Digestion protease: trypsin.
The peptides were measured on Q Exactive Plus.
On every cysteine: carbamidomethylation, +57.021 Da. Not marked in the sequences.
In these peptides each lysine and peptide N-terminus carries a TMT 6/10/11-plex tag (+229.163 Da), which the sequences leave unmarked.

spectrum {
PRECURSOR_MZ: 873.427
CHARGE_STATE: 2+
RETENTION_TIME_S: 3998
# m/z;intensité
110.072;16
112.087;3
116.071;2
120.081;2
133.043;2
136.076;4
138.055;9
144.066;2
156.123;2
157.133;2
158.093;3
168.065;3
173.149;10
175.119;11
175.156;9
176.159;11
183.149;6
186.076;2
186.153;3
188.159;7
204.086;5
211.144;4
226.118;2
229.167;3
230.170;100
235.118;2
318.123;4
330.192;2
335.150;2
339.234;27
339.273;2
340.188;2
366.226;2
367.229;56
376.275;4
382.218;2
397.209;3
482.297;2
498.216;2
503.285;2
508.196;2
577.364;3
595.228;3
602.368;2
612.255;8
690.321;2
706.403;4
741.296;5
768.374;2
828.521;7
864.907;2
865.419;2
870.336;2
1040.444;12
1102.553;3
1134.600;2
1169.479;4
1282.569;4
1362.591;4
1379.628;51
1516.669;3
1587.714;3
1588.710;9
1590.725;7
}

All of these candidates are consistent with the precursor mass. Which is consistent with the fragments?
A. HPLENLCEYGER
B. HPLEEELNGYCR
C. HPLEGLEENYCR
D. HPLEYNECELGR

It is C, HPLEGLEENYCR.

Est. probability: 99%
Peak labels:
  110.07 H immonium
  112.09 R-NH3 immonium
  133.04 C(cam) immonium
  136.08 Y immonium
  158.09 y1-NH3
  175.12 y1
  183.15 int(PL-CO)
  211.14 int(PL)
  230.17 tag ion
  318.12 y2-NH3
  335.15 y2
  339.23 a1
  340.19 int(PLE)
  367.23 b1
  397.21 int(PLEG)
  498.22 y3
  503.29 b7 2+
  577.36 b3
  595.23 y4-NH3
  612.26 y4
  690.32 y11 2+
  706.40 b4
  741.30 y5
  864.91 precursor-NH3 2+
  870.34 y6
  1040.44 y8
  1134.60 b8
  1169.48 y9
  1282.57 y10
  1362.59 y11-NH3
  1379.63 y11